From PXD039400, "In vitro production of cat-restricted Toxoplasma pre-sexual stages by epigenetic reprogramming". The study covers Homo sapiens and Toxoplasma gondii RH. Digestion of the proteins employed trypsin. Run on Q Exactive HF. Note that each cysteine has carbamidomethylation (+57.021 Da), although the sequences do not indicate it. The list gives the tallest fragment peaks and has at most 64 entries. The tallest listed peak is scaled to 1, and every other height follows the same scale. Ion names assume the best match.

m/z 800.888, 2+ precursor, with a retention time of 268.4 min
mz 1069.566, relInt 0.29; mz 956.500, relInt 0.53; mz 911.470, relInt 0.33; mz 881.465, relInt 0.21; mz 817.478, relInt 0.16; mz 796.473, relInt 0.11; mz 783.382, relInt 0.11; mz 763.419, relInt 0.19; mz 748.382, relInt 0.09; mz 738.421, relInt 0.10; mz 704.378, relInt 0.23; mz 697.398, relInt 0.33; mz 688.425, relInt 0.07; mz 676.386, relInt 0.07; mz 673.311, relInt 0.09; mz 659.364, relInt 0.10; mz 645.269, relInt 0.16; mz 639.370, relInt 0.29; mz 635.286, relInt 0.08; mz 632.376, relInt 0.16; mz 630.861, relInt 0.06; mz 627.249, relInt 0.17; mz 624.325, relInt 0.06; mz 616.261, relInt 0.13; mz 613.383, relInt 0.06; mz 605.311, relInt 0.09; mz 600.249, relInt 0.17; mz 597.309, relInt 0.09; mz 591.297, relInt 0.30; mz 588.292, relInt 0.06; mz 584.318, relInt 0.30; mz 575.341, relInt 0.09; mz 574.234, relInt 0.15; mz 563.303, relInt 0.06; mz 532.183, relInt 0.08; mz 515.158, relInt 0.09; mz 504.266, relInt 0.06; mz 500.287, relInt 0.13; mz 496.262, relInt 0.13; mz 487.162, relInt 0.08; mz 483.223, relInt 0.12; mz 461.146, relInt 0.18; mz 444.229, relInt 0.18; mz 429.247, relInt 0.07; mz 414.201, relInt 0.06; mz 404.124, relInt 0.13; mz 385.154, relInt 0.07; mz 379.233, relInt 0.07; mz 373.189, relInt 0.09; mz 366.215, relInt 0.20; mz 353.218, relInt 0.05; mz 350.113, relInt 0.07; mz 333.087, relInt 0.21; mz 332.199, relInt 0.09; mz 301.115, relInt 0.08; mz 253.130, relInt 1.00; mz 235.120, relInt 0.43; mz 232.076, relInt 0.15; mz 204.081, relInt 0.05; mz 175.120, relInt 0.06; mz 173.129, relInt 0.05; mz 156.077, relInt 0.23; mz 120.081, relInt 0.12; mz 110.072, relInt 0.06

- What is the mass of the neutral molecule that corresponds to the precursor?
  Take the m/z, subtract 1.00728, multiply what remains by 2, and you get 1599.761 Da.

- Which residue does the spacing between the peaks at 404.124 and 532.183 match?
  The match is glutamine (Q): gap 128.059, residue mass 128.059.

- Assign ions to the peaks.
  imm(H) (110.072), imm(F) (120.081), y1 (156.077), a2 (204.081), b2 (232.076), y2-H2O (235.120), y2 (253.130), internal GDQ (301.115), internal LAF (332.199), internal CGD (333.087), y3 (366.215), internal LCV (373.189), b4 (404.124), internal GDQL (414.201), internal CVLA (444.229), internal CGDQ (461.146), b5-NH3 (515.158), b5 (532.183), y5 (584.318), b6-H2O (627.249), b6 (645.269), y6 (697.398), y7 (796.473), y8 (956.500)

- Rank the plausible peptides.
  ACGDQLCVLAFLPH
Confidence: almost certain

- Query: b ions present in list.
  b2, b4, b5 and b6.

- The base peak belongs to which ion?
  For m/z 253.130, the assignment is y2: the last 2 residues (PH), charge 1+.

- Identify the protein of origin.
  protein disulfide-isomerase (TGVEG_249270, A0A125YVQ8, Toxoplasma gondii), residues 416 to 429; number of other genes with the same peptide: 1.